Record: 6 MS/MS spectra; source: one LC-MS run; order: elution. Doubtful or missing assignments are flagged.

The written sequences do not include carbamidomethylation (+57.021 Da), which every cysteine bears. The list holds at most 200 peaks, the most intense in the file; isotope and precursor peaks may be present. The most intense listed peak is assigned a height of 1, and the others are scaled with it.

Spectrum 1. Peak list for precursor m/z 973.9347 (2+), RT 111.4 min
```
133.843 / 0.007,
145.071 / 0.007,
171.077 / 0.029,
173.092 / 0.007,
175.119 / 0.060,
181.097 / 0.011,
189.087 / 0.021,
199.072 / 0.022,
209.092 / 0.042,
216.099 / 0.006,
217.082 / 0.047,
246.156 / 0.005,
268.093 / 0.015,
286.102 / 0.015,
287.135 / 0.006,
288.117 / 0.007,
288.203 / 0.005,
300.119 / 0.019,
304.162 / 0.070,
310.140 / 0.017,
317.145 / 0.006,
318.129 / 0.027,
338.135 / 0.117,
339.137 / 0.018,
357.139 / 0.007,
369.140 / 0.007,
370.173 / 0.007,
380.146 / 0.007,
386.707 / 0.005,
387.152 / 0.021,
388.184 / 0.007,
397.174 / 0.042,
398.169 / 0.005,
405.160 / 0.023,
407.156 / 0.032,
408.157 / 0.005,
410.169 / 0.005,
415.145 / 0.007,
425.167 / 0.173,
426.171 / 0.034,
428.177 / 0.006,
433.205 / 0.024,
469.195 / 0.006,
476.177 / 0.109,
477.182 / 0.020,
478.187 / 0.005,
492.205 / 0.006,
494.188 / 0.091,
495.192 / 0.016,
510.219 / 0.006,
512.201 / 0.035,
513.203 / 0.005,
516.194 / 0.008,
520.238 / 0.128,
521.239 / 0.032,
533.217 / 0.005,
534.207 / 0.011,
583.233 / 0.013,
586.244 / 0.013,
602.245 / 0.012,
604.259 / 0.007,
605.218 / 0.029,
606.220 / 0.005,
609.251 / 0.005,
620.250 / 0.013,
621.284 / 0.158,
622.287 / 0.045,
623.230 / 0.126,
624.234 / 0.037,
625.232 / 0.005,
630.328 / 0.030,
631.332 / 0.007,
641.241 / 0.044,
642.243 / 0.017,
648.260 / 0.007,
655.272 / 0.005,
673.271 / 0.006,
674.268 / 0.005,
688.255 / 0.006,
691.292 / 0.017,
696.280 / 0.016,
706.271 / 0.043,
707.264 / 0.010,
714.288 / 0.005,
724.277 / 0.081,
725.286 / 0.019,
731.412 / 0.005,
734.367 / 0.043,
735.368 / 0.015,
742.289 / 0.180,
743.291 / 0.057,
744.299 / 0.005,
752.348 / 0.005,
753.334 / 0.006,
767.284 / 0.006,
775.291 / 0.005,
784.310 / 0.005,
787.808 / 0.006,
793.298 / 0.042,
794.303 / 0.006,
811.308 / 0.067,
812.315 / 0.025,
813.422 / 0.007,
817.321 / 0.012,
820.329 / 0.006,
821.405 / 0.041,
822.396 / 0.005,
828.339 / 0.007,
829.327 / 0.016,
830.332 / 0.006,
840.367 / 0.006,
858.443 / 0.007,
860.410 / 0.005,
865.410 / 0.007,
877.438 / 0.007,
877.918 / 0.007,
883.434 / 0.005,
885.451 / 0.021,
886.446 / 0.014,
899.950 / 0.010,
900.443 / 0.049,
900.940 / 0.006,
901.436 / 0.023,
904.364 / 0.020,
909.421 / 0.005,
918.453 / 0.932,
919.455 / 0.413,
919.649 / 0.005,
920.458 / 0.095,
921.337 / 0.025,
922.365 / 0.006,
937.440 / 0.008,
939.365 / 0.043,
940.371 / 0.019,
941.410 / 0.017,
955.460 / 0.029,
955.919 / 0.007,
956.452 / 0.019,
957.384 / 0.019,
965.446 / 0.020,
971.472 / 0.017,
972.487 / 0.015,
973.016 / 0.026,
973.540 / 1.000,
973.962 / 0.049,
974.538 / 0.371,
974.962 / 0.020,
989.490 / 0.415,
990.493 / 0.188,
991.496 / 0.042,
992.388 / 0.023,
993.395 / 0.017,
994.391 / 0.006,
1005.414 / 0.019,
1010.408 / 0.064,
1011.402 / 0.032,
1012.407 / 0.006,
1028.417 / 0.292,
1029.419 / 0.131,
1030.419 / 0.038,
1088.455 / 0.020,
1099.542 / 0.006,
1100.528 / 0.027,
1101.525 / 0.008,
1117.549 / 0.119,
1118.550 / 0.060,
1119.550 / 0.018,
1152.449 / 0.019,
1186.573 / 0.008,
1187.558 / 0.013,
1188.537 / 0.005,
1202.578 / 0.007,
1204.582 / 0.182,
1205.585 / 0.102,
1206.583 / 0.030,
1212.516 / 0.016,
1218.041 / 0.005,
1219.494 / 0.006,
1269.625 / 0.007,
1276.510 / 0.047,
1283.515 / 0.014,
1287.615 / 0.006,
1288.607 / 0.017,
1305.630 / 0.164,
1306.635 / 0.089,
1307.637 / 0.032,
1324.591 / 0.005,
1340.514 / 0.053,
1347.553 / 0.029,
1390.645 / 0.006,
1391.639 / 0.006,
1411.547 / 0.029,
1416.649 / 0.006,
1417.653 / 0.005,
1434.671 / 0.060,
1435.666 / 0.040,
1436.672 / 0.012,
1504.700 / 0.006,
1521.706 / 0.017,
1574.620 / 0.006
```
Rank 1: no peptide assigned
Neutral mass: 1945.855 Da

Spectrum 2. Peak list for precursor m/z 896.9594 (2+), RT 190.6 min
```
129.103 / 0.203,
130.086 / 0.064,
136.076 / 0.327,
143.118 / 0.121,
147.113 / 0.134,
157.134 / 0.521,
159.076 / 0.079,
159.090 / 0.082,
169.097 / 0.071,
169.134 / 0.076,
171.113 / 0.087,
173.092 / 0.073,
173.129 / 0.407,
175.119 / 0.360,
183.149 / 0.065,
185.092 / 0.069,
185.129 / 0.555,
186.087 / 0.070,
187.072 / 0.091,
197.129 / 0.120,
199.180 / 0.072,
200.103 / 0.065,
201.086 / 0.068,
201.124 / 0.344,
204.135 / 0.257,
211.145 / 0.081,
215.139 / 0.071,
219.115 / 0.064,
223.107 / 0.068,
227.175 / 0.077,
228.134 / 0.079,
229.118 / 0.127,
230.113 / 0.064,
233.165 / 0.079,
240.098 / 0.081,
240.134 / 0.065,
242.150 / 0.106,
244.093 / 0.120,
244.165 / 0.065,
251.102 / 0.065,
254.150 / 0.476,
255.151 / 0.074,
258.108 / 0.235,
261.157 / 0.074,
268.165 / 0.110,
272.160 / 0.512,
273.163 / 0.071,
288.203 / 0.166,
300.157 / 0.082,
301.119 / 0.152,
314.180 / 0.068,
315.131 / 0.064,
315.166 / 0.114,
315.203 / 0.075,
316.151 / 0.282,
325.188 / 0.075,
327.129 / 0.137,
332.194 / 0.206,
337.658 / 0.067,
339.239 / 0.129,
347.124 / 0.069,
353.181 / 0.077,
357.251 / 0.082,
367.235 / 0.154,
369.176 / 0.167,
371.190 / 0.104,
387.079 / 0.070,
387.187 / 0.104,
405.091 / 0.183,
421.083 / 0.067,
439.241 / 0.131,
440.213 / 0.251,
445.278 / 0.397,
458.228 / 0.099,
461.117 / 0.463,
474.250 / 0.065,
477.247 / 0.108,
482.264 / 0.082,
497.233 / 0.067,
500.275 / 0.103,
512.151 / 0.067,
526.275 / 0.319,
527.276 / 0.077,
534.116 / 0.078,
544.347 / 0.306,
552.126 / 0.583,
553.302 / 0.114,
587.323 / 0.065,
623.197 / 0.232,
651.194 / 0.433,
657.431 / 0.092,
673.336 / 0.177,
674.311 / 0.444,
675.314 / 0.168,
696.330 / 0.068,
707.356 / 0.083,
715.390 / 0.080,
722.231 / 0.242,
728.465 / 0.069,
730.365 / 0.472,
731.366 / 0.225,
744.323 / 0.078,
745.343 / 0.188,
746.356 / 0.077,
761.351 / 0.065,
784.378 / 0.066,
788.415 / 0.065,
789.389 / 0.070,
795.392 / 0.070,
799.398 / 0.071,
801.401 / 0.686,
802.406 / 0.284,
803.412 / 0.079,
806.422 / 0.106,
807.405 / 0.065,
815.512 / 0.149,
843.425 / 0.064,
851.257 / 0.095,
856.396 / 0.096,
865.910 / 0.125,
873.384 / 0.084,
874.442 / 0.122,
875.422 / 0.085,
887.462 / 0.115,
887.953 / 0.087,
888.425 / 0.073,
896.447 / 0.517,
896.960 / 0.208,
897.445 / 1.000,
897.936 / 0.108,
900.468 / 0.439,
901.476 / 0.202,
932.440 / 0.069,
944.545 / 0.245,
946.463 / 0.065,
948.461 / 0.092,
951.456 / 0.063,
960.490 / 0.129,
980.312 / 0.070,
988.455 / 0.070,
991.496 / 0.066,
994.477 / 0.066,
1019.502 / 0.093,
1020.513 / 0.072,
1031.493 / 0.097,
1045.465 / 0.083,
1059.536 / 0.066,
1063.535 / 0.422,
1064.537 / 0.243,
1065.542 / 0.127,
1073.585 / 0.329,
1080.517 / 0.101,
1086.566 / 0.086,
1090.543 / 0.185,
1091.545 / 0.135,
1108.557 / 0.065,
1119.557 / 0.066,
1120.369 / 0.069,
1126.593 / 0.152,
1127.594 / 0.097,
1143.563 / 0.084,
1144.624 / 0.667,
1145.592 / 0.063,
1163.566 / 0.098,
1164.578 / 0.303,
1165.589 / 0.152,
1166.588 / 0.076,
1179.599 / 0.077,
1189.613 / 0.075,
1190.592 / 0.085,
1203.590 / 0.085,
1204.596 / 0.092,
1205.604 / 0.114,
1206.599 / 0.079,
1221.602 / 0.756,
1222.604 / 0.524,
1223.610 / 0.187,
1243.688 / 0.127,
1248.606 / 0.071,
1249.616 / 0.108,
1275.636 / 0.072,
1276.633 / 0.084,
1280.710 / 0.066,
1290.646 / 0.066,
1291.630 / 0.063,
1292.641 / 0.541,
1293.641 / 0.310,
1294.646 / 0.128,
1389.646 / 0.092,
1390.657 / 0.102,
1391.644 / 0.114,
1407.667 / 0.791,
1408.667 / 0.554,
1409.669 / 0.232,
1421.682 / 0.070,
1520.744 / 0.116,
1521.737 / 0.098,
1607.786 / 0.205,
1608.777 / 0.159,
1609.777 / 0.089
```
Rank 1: none found
Neutral mass: 1791.904 Da

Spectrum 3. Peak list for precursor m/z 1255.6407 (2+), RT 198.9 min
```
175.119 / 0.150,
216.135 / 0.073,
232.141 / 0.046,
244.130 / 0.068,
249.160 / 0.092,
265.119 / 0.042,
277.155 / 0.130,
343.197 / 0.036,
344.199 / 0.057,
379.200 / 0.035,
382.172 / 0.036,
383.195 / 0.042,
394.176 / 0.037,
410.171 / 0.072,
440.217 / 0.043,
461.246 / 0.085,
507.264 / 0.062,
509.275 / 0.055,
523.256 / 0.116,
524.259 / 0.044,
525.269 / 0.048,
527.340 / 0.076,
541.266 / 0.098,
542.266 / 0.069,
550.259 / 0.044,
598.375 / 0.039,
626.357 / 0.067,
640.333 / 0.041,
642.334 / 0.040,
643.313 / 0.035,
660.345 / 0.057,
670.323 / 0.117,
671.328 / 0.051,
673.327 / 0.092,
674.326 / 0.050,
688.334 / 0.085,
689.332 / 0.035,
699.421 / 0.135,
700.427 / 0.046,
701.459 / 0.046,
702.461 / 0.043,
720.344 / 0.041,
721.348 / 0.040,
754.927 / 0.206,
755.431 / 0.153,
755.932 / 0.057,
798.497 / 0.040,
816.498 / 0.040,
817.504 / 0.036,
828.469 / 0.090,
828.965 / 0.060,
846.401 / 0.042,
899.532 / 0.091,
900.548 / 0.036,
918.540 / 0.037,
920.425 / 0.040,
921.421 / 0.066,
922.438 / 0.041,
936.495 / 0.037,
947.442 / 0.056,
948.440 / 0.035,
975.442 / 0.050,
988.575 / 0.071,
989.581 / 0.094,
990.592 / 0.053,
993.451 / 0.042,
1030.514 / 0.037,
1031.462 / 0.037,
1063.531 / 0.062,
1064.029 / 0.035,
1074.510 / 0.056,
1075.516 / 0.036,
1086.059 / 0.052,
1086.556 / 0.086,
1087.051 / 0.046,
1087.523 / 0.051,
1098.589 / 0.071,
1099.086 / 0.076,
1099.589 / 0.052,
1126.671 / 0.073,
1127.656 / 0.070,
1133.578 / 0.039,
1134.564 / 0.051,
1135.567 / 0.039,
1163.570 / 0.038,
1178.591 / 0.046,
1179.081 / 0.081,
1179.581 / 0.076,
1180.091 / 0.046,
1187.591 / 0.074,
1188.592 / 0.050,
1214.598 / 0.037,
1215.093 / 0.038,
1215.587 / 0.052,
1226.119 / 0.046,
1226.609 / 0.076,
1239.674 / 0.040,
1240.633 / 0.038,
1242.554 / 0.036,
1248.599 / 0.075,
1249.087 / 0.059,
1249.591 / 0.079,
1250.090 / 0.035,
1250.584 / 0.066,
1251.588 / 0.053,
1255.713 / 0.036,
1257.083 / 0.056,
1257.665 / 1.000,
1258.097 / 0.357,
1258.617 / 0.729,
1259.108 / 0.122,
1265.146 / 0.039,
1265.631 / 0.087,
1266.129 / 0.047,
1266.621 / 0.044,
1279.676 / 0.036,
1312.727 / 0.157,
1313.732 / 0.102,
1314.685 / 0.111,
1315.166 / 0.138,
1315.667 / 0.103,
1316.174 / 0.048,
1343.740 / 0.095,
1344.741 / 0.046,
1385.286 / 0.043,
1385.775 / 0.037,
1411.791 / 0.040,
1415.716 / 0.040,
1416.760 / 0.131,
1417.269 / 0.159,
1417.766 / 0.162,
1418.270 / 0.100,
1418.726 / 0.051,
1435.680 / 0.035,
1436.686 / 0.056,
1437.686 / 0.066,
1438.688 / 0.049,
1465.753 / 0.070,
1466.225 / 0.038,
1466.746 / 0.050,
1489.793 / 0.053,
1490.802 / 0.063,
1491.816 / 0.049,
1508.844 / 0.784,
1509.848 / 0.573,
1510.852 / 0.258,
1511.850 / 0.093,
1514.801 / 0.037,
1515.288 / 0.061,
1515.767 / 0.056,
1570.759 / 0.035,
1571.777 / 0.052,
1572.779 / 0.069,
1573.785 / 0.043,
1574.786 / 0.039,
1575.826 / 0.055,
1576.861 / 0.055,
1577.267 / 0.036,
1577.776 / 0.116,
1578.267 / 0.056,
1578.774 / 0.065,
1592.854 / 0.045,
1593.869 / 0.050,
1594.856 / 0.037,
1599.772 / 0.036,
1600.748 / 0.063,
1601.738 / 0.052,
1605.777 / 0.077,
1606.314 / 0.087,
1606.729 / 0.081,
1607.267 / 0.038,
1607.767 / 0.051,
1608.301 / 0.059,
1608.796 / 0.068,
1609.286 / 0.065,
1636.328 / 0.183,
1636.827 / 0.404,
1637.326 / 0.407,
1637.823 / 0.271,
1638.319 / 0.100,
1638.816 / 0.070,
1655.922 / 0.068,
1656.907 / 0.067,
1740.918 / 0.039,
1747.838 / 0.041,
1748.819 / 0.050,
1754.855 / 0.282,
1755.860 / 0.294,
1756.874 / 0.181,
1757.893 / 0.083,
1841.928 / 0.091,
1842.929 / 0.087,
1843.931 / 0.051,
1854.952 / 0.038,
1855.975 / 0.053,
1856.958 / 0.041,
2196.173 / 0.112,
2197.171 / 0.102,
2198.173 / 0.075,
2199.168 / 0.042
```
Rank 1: unknown
Neutral mass: 2509.267 Da

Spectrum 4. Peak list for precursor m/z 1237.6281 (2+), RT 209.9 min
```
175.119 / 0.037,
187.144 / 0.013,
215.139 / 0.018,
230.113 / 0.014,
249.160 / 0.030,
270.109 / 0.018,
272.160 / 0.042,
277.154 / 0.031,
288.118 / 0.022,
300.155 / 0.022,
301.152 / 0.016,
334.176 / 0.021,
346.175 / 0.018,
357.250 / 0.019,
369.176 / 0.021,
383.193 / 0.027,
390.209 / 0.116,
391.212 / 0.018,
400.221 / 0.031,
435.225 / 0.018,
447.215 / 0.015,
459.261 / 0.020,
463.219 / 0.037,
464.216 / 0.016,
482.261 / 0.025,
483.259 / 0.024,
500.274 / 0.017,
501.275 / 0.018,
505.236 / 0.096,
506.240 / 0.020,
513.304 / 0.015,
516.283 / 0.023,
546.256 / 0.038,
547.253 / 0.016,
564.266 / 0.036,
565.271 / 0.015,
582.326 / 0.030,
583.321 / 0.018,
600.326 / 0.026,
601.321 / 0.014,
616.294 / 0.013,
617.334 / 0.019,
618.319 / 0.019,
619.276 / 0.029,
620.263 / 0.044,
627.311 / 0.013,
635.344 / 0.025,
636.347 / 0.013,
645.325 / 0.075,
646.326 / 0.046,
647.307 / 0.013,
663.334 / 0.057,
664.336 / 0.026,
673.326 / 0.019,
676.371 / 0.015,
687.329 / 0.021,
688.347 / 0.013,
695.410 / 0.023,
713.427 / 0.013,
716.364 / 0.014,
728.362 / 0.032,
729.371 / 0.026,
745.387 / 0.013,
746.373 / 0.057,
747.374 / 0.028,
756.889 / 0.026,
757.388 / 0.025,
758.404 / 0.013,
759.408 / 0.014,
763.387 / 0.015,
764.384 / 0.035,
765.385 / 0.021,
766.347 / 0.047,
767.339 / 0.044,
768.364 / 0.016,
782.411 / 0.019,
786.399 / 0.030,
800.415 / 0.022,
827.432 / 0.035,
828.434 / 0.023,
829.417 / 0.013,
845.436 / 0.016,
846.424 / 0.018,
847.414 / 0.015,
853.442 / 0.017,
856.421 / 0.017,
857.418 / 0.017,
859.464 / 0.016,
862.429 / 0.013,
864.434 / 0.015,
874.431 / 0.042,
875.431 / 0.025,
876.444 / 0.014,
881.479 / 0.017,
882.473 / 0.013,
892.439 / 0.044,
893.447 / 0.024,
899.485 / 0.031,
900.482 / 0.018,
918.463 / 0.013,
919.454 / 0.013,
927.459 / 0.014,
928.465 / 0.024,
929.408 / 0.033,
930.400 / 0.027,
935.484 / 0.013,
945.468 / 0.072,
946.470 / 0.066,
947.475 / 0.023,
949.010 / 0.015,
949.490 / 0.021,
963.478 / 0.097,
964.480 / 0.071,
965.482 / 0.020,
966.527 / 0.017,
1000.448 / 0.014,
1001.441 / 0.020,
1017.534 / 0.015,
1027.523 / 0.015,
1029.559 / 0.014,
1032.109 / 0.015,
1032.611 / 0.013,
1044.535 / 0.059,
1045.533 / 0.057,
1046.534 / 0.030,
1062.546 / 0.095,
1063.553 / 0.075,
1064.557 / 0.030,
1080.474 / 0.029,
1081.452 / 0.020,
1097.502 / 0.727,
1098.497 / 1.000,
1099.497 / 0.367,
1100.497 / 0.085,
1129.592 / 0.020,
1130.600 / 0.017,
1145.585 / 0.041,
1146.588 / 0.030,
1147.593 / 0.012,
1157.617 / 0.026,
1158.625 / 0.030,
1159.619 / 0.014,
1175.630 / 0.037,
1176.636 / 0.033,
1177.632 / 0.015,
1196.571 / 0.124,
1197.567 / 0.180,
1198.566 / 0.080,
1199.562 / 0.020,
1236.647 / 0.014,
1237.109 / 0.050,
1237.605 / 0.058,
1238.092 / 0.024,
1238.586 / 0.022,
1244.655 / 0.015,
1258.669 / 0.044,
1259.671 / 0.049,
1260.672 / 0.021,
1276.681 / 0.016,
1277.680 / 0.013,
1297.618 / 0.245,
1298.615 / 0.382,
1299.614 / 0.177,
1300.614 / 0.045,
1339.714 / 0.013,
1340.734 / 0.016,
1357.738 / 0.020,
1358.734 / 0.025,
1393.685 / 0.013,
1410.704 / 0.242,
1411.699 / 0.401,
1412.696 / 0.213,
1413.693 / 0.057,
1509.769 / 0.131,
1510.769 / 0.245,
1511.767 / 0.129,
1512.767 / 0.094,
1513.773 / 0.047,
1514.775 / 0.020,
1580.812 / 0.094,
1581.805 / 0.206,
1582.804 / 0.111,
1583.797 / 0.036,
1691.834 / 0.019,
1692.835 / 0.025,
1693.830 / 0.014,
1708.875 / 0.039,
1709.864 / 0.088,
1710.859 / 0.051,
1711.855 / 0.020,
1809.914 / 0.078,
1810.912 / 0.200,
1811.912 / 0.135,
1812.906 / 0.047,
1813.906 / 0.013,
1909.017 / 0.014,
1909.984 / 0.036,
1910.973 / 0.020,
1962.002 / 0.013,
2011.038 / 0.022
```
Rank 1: unknown
Neutral mass: 2473.242 Da
Part of the spectrum fits: YLGETVTQAVITVPAYFNDSQR, 2+, precursor 1236.62. Ions: y1 175.119, b2 277.154, b3 334.176, y3 390.209, b4 463.219, y4 505.236, b5 564.266, y5 619.276, b6 663.334, b7 764.384, y6 766.347, b8 892.439, y7 929.408, b9 963.478, y8 1000.448, b10 1062.546, y9 1097.502, b11 1175.630, y10 1196.571, b12 1276.681, y11 1297.618, y12 1410.704, y13 1509.769, y14 1580.812, y15 1708.875, y16 1809.914

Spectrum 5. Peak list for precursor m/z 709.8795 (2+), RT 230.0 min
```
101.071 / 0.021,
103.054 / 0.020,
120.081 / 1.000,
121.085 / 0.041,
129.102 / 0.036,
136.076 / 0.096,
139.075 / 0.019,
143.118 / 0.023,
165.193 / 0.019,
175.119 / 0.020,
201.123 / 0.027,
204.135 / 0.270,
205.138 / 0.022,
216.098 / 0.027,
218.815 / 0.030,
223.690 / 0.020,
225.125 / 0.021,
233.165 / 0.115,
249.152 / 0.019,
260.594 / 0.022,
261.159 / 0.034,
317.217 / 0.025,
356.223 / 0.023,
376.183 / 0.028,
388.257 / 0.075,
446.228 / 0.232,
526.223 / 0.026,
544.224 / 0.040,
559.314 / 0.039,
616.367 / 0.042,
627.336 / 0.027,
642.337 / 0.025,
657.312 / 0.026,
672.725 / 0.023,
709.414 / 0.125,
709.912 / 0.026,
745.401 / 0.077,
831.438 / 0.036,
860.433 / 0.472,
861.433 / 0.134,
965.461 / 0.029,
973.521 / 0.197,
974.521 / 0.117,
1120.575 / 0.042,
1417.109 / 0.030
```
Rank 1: no reliable match
Neutral mass: 1417.744 Da

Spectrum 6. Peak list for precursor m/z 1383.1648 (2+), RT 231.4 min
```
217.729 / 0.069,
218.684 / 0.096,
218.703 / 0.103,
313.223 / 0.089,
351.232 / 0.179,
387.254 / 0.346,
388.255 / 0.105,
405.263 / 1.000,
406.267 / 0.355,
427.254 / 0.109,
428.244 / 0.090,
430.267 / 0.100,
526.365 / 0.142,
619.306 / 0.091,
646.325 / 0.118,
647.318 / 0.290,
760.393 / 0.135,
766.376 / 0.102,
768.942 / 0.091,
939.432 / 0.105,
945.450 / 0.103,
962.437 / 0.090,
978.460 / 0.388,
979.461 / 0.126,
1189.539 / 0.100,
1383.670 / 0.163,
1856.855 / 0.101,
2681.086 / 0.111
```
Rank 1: no peptide assigned
Neutral mass: 2764.315 Da

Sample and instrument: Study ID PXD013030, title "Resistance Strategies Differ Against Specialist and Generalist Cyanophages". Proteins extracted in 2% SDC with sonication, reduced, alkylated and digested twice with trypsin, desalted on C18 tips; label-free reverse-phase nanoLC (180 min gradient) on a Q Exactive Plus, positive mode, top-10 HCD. Conditions of this sample: organism: Synechococcus; treatment: cyanophage infection. The sample was digested using trypsin. Fragment ions were generated by HCD.